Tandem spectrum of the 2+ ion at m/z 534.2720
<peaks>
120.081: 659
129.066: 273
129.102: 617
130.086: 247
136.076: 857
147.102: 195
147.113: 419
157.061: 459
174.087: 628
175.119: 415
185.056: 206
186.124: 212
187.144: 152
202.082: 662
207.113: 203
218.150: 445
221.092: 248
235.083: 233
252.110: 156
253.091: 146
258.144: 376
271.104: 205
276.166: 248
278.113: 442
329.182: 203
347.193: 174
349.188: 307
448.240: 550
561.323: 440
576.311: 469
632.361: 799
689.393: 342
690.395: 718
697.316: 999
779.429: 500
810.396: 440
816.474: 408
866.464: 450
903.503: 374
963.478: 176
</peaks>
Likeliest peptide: NSSFALTEAK (prob. 0.99)
Mods: none
Molecular formula: C46H74N12O17
Mass error: -0.0 ppm
Cleavages seen: 8 of 9
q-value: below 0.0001
Precursor neutral mass: 1066.529 Da
Residues the ladder does not order: N1-S2
Marked peaks: y1 at 147.113; y2 at 218.150; y3 at 347.193; y4 at 448.240; y5 at 561.323; y6 at 632.361; y7 at 779.429; y8 at 866.464; b2 at 202.082; y1-H2O at 129.102; y1-NH3 at 130.086; y3-H2O at 329.182; b2-NH3 at 185.056; b3-H2O at 271.104; a2 at 174.087; imm(F) at 120.081

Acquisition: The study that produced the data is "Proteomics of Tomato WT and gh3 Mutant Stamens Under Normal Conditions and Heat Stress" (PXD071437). The sample comes from Solanum lycopersicum. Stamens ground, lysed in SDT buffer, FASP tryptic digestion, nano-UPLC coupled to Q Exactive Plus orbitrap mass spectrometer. Experimental condition: strain: Micro-Tom; material: stamens from 10 mm floral buds. Proteins were cut into peptides with trypsin.